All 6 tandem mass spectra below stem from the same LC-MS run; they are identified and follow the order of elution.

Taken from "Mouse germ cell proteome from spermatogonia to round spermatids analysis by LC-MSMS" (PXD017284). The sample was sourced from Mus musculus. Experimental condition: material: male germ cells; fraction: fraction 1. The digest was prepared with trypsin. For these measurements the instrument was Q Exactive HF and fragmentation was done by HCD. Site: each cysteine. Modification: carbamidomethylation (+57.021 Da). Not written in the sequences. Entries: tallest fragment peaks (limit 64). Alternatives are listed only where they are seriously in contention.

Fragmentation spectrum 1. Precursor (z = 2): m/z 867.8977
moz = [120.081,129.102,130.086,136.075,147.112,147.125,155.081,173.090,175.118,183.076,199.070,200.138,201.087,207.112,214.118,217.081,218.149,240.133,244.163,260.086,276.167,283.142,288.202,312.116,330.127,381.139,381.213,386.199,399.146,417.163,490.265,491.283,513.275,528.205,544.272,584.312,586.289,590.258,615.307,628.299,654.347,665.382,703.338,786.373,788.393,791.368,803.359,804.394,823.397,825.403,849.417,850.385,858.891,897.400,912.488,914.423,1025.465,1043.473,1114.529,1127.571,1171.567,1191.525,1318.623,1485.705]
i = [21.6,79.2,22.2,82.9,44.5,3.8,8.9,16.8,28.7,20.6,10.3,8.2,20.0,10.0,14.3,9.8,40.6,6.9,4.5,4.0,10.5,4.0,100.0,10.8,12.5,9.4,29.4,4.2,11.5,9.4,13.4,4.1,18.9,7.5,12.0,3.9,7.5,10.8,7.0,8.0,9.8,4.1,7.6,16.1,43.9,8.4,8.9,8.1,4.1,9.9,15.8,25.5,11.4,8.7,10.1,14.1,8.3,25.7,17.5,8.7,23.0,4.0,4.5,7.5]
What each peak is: [(147.112, "y1 +K"), (218.149, "y2 +A"), (381.213, "y3 +Y"), (544.272, "y4 +Y"), (615.307, "y5 +A"), (786.373, "y7 +GN"), (914.423, "y8 +Q"), (1043.473, "y9 +E"), (1171.567, "y10 +K"), (586.289, "y10^2"), (1318.623, "y11 +F"), (703.338, "y12^2 +S"), (201.087, "b2 +EA"), (330.127, "b3 +E"), (417.163, "b4 +S"), (1191.525, "b11"), (129.102, "y1-18"), (130.086, "y1-17"), (200.138, "y2-18"), (897.400, "y8-17"), (1025.465, "y9-18"), (183.076, "b2-18"), (312.116, "b3-18"), (399.146, "b4-18"), (803.359, "b7-18"), (173.090, "a2"), (858.891, "precursor-18^2"), (199.070, "internal ES-18"), (217.081, "internal ES"), (276.167, "internal FK"), (386.199, "internal KEQ"), (120.081, "immonium F"), (136.075, "immonium Y")]
Best hit: EAESFKEQGNAYYAK
How sure: 0.99
Modified residues: none
Chemical formula: C77H111N19O27

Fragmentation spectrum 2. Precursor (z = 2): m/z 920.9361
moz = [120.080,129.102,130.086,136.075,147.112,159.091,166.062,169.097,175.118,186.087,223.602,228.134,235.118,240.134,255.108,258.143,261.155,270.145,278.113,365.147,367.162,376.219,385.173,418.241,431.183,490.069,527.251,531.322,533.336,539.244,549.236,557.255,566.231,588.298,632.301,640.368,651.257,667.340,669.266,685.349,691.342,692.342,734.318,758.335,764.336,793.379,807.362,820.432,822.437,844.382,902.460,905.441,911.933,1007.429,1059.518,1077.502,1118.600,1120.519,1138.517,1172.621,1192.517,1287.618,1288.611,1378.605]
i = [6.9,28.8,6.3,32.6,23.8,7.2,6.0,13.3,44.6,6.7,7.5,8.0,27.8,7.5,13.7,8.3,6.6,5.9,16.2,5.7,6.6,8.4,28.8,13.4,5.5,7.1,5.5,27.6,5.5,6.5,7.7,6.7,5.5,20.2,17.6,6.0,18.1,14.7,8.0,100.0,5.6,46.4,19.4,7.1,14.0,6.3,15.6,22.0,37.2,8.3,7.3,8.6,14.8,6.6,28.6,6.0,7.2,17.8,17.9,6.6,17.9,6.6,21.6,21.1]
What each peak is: [(147.112, "y1 +K"), (376.219, "y3 +TQ"), (588.298, "y5 +PD"), (685.349, "y6 +P"), (1059.518, "y10"), (1172.621, "y11 +I"), (669.266, "b6"), (129.102, "y1-18"), (130.086, "y1-17"), (258.143, "y2-17"), (667.340, "y6-18"), (651.257, "b6-18"), (764.336, "b7-18"), (1138.517, "b11-18"), (911.933, "precursor-18^2"), (539.244, "internal PPDTQ")]
Best hit: EPSSMHISSSLPPDTQK
How sure: 0.90
Modified residues: none
Chemical formula: C77H125N21O29S

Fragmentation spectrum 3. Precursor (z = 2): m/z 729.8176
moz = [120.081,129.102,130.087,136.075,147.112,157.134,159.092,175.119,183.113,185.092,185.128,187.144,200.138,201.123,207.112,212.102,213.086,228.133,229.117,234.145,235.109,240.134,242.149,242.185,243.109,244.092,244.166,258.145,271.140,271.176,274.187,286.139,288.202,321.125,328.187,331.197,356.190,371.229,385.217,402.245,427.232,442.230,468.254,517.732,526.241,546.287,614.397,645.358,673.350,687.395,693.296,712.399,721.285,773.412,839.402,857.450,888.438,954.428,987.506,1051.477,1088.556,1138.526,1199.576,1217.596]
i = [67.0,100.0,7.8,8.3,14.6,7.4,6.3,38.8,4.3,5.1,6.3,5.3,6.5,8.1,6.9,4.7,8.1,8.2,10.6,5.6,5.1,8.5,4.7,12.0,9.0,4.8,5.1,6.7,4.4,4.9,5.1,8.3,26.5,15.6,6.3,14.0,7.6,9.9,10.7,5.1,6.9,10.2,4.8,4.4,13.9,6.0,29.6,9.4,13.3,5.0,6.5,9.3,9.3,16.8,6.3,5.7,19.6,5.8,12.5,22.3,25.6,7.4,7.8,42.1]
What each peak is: [(147.112, "y1 +K"), (234.145, "y2 +S"), (331.197, "y3 +P"), (468.254, "y4 +H"), (839.402, "y7 +QEN"), (954.428, "y8 +D"), (1051.477, "y9 +P"), (526.241, "y9^2"), (1138.526, "y10 +S"), (321.125, "b2 +(ac)-MF"), (129.102, "y1-18"), (130.087, "y1-17"), (517.732, "y9-17^2"), (721.285, "internal PDQENH"), (120.081, "immonium F")]
Best hit: (ac)-MFSPDQENHPSK
How sure: 0.99
Modified residues: acetylation on the N-terminus
Chemical formula: C62H91N17O22S
Another precursor seems to contribute: IKETVDQVEELR, charge 2, m/z 729.89; its peaks: y1 175.119, b2 242.185, y2 288.202, b3 371.229, y4 546.287, y5 645.358, y6 773.412, y7 888.438, y8 987.506, y9 1088.556, y10 1217.596

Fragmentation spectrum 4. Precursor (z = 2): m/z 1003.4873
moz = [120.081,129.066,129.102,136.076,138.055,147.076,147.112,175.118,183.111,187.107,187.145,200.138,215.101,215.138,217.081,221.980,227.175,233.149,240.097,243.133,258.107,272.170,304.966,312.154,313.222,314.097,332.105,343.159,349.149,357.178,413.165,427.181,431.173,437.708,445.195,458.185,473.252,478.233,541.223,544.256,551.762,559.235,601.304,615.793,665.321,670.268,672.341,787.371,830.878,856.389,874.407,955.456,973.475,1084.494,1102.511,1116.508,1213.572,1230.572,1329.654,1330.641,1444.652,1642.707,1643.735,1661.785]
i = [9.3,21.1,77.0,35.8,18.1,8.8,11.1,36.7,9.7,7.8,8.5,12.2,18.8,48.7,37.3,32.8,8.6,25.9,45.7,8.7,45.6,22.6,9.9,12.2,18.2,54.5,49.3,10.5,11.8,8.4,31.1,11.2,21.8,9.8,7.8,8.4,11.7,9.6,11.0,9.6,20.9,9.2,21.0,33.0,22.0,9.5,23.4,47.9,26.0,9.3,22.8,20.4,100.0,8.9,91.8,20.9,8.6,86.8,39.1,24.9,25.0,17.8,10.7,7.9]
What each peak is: [(233.149, "y2 +LT"), (313.222, "b3 +KLA"), (473.252, "b4 +C"), (601.304, "b5 +Q"), (672.341, "b6 +A"), (787.371, "b7 +D"), (874.407, "b8 +S"), (973.475, "b9 +V"), (1102.511, "b10 +E"), (551.762, "b10^2"), (1230.572, "b11 +Q"), (615.793, "b11^2"), (1329.654, "b12 +V"), (665.321, "b12^2"), (1444.652, "b13 +D"), (830.878, "b15^2 +DT"), (215.138, "y2-18"), (856.389, "b8-18"), (955.456, "b9-18"), (478.233, "b9-18^2"), (1084.494, "b10-18"), (1213.572, "b11-17"), (1642.707, "b15-18"), (1643.735, "b15-17"), (187.107, "internal SV"), (215.101, "internal VD"), (217.081, "internal DT"), (227.175, "internal IL"), (240.097, "internal EQ-18"), (258.107, "internal EQ"), (314.097, "internal DDT-18"), (332.105, "internal DDT"), (343.159, "internal QVD"), (357.178, "internal VEQ"), (431.173, "internal DSVE"), (458.185, "internal QVDD")]
Best hit: KLACQADSVEQVDDTILT
How sure: 0.99
Modified residues: only the fixed ones
Chemical formula: C83H140N22O33S

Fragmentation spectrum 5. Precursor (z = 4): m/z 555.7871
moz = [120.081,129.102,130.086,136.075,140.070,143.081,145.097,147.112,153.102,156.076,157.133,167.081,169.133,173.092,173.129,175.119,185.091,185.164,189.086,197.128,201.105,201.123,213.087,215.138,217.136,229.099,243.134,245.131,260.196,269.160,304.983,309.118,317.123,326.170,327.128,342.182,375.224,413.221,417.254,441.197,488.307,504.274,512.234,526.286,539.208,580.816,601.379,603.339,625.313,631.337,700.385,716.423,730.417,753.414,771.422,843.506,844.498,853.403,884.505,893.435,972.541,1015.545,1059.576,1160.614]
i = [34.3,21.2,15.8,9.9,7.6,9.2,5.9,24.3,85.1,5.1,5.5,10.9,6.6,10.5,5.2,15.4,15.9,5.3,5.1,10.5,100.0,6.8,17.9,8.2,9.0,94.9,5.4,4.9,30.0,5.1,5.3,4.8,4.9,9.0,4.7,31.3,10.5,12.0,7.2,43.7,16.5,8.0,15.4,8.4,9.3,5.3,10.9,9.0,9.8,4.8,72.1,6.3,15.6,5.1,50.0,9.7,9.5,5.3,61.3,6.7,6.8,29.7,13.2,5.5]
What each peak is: [(175.119, "y1 +R"), (417.254, "y3 +NK"), (601.379, "y5 +AI"), (730.417, "y6 +E"), (843.506, "y7 +L"), (972.541, "y8 +E"), (1059.576, "y9 +S"), (1160.614, "y10 +T"), (580.816, "y10^2"), (631.337, "y11^2 +T"), (213.087, "b2-18")]
Best hit: ETEGGTVLTATTSELEAINKR
How sure: 0.90
Modified residues: none
Chemical formula: C92H158N26O37

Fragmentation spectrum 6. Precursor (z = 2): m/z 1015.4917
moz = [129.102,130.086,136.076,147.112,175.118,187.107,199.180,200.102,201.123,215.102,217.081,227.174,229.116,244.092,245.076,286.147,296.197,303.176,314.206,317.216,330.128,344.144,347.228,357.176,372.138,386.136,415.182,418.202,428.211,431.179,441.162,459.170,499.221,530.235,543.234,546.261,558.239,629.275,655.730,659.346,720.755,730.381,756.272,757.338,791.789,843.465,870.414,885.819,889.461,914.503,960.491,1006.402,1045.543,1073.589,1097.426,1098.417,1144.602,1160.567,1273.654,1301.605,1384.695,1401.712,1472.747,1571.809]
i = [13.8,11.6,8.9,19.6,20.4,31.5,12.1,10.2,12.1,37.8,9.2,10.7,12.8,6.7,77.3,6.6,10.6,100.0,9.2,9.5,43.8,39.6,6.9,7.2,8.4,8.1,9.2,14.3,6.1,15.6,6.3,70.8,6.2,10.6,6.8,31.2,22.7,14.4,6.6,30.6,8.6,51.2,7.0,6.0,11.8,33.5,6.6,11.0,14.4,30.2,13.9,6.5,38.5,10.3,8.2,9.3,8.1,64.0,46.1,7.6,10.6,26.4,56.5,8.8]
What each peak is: [(175.118, "y1 +R"), (303.176, "y2 +Q"), (418.202, "y3 +D"), (546.261, "y4 +Q"), (659.346, "y5 +L"), (730.381, "y6 +A"), (843.465, "y7 +L"), (914.503, "y8 +A"), (1045.543, "y9 +M"), (1160.567, "y10 +D"), (1273.654, "y11 +L"), (1401.712, "y12 +Q"), (1472.747, "y13 +A"), (1571.809, "y14 +V"), (215.102, "b2 +DV"), (330.128, "b3 +D"), (459.170, "b4 +E"), (558.239, "b5 +V"), (629.275, "b6 +A"), (757.338, "b7 +Q"), (870.414, "b8 +L"), (286.147, "y2-17"), (1384.695, "y12-17"), (441.162, "b4-18"), (187.107, "a2"), (431.179, "a4"), (200.102, "internal AQ"), (201.123, "internal EV-28"), (217.081, "internal DE-28"), (229.116, "internal EV"), (244.092, "internal QD"), (245.076, "internal DE"), (344.144, "internal VDE"), (357.176, "internal QLD"), (415.182, "internal DEVA"), (428.211, "internal EVAQ")]
Best hit: DVDEVAQLDMALALQDQR
How sure: 0.99
Modified residues: none
Chemical formula: C84H140N24O32S